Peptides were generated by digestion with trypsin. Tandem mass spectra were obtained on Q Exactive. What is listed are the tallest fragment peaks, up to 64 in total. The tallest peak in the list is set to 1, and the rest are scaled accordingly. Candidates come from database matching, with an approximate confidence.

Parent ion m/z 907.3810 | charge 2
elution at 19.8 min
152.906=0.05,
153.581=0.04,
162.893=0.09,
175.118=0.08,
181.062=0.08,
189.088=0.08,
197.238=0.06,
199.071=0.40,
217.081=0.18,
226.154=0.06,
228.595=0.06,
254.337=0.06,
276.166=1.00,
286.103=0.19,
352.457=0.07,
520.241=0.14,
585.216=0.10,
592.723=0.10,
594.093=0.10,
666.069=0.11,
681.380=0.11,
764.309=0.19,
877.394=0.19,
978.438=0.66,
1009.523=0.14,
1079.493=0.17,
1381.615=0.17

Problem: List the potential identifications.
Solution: ESSESTNTTIEDEDTR
Reliability: confident, 99%

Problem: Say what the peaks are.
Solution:
y2 276.166
y8 978.438
b2-H2O 199.071
y6 764.309
y7 877.394
b3-H2O 286.103
b2 217.081
y12 1381.615
y9 1079.493
y4 520.241
y1 175.118
a2 189.088

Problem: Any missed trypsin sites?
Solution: None were missed.

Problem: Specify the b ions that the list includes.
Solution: b2.

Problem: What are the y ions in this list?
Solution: y1, y2, y4, y6, y7, y8, y9 and y12.